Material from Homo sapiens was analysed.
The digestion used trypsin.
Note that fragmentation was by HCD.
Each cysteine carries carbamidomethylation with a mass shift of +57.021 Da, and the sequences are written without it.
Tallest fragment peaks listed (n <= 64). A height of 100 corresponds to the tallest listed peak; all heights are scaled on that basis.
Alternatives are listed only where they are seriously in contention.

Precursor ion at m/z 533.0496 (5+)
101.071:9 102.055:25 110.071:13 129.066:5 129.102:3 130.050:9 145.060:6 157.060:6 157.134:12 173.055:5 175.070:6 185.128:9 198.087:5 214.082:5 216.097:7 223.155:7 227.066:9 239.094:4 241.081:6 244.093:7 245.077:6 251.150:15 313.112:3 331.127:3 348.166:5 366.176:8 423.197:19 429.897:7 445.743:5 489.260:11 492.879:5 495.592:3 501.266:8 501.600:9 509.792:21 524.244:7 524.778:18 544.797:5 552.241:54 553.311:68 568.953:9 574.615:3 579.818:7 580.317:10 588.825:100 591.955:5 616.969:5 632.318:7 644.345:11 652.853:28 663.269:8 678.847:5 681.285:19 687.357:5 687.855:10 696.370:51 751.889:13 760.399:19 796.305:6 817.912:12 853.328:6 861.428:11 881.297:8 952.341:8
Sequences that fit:
#1 HLDGEEDGSSDQSQASGTTGGRRVSK, probability 99%
Modified residues: none
Formula: C103H169N37O46
Calculated monoisotopic mass: 2660.2022 Da
Share of listed intensity explained: 80%
Cleavages seen: 15 of 25
Protein match: Melanoma-associated antigen D2 (MAGED2, Q9UNF1)
Organism: Homo sapiens
Order not shown by the fragments: H1-L2, G17-K26
Fragment annotation: 101.071 Q immonium; 102.055 E immonium; 110.071 H immonium; 129.102 y1-H2O; 145.060 internal-GS; 157.060 internal-SS-H2O; 173.055 internal-DG; 175.070 internal-SS; 198.087 internal-QS-H2O; 216.097 internal-QS; 223.155 a2; 227.066 internal-ED-H2O; 244.093 internal-DQ; 245.077 internal-ED; 251.150 b2; 313.112 internal-SDQ-H2O; 331.127 internal-SDQ; 348.166 b3-H2O; 366.176 b3; 423.197 b4; 509.792 y10^2; 524.244 a5; 544.797 y11-NH3^2; 552.241 b5; 553.311 y11^2; 574.615 y17^3; 579.818 y12-H2O^2; 580.317 y12-NH3^2; 588.825 y12^2; 644.345 y13-NH3^2; 652.853 y13^2; 663.269 b6-H2O; 681.285 b6; 687.357 y14-H2O^2; 687.855 y14-NH3^2; 696.370 y14^2; 751.889 y15-NH3^2; 760.399 y15^2; 796.305 b7; 817.912 y16^2; 853.328 b8; 861.428 y17^2